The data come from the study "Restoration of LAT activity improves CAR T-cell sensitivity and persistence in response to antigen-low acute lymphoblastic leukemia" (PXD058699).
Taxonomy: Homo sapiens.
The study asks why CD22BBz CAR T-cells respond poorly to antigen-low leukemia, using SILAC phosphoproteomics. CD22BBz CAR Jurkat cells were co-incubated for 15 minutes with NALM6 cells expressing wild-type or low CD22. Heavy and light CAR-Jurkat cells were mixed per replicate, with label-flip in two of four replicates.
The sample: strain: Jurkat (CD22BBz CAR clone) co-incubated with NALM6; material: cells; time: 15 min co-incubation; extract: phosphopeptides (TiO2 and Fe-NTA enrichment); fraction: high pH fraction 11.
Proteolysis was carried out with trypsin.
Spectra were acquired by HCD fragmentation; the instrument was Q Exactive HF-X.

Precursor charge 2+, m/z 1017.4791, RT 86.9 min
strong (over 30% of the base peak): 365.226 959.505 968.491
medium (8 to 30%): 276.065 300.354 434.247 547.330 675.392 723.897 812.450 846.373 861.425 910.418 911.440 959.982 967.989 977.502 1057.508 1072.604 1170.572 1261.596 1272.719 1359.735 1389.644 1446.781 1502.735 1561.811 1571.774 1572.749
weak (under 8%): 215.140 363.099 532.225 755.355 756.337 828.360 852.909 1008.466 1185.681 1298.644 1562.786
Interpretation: TLC(+57.02)DSSSLLFHQIS(+79.97)PSR(+6.02), 99%
Mods: carbamidomethylation on C3, phosphorylation on S14 and a heavy SILAC label on R17; Molecular formula: C77[13C]6H135N24O31PS; Calculated monoisotopic mass: 2032.9385 Da; Mass error: +2.5 ppm; Matched intensity: 85%; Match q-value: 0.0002; Organism: Homo sapiens
Matched peaks: 365.226 y3, 532.225 y4, 910.418 y7, 1057.508 y8, 1170.572 y9, 215.140 b2, 1261.596 b11, 1389.644 b12, 1502.735 b13, 434.247 y4-H3PO4, 547.330 y5-H3PO4, 675.392 y6-H3PO4, 755.355 y6-H2O, 756.337 y6-NH3, 812.450 y7-H3PO4, 959.505 y8-H3PO4, 1072.604 y9-H3PO4, 1185.681 y10-H3PO4, 1272.719 y11-H3PO4, 1359.735 y12-H3PO4, 1446.781 y13-H3PO4, 723.897 y13-H3PO4²⁺, 1561.811 y14-H3PO4, 861.425 y15-H3PO4²⁺, 846.373 b8-H2O, 1571.774 b14-H3PO4, 968.491 parent-H3PO4²⁺, 1008.466 parent-H2O²⁺, 276.065 C(+57.02)D internal, 363.099 C(+57.02)DS internal